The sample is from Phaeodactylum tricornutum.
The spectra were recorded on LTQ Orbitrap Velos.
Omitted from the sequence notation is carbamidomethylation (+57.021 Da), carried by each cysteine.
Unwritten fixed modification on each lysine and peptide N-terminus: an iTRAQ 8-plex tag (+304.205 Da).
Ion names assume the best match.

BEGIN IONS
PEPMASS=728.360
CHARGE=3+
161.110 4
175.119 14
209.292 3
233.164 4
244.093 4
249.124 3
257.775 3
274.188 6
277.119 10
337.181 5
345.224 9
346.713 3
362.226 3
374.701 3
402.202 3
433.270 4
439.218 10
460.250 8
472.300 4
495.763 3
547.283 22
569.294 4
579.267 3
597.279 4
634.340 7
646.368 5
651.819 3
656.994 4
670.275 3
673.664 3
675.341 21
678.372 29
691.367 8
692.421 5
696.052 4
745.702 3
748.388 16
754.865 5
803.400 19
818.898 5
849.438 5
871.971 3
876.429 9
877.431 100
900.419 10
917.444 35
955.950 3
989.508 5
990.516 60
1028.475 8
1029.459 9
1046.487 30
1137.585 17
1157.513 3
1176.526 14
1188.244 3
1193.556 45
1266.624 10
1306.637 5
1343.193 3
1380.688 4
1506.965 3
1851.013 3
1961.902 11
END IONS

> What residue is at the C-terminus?
It is arginine (R).

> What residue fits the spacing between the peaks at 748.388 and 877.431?
The difference is 129.043, which corresponds to glutamate (E), residue mass 129.043.

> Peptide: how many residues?
It has 19 residues.

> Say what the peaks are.
175.119 = y1 | 244.093 = internal EN | 249.124 = internal FE-CO | 274.188 = y2 | 277.119 = internal FE | 345.224 = y3 | 402.202 = y7^2 | 433.270 = b2 | 460.250 = y4 | 547.283 = y5 | 597.279 = y10^2 | 634.340 = b5 | 675.341 = y6 | 691.367 = b6 | 748.388 = b7 | 803.400 = y7 | 849.438 = a8 | 877.431 = b8 | 900.419 = y8-NH3 | 917.444 = y8 | 990.516 = b9 | 1028.475 = y9-H2O | 1029.459 = y9-NH3 | 1046.487 = y9 | 1137.585 = b10 | 1176.526 = y10-NH3 | 1193.556 = y10 | 1266.624 = b11 | 1306.637 = y11

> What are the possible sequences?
{"GAGGSGGEIFENQQSDAVR": "confident, 99%"}

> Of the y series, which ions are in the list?
y1, y2, y3, y4, y5, y6, y7, y8, y9, y10 and y11.